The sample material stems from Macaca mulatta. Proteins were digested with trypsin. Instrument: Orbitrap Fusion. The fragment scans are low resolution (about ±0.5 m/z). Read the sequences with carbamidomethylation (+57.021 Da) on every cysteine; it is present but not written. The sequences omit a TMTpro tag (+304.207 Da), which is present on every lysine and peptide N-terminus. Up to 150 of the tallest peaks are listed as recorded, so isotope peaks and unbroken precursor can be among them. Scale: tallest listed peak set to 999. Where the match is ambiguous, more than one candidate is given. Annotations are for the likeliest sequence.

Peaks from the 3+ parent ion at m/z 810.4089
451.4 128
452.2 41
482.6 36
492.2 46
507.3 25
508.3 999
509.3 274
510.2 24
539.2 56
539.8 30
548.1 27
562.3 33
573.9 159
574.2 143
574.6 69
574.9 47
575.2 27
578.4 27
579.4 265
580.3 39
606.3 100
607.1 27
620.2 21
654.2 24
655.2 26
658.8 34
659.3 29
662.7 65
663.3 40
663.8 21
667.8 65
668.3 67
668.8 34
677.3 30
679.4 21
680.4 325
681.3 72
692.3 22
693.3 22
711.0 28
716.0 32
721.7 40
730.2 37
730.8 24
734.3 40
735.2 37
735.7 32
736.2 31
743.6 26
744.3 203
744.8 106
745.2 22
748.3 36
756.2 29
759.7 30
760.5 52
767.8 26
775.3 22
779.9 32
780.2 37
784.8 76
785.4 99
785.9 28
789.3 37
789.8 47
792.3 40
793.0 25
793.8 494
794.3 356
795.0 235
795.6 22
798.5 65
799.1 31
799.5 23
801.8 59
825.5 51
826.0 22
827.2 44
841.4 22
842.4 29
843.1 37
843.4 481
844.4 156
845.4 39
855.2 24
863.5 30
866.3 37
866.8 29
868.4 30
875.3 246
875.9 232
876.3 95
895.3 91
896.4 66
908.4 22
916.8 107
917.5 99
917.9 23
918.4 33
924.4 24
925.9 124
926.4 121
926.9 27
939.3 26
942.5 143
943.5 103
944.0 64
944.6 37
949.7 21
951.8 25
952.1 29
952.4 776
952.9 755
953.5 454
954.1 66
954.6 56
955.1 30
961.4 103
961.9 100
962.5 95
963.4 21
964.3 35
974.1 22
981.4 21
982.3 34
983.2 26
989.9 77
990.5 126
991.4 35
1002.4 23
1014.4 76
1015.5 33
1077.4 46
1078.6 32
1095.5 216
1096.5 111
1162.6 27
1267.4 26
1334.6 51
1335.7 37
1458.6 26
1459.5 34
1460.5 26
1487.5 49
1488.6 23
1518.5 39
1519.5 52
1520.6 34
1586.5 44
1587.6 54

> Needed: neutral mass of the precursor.
First m/z − 1.00728, then × 3: 2428.205 Da.

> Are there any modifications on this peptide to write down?
Yep: oxidation on M6.

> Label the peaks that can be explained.
451.4 is y1, 508.3 is y2, 579.4 is y3, 680.4 is y4, 843.4 is y5, 942.5 is y6, 1162.6 is y8, 1334.6 is y10, 677.3 is b4, 748.3 is b5, 895.3 is b6, 982.3 is b7, 1095.5 is b8, 606.3 is b9++, 744.3 is b12++, 793.8 is b13++, 875.3 is b14++, 926.4 is b15++, 961.9 is b16++, 825.5 is y5-H2O, 952.4 is b16-H2O++, 452.2 is y1 M+1, 509.3 is y2 M+1, 580.3 is y3 M+1, 681.3 is y4 M+1, 844.4 is y5 M+1, 896.4 is b6 M+1, 943.5 is y6 M+1, 983.2 is b7 M+1, 1096.5 is b8 M+1, 1335.7 is y10 M+1

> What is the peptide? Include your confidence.
GEADAM[Oxidation]SLDGGYVYTAGK
Estimated confidence: high, 99%
Next best: none in contention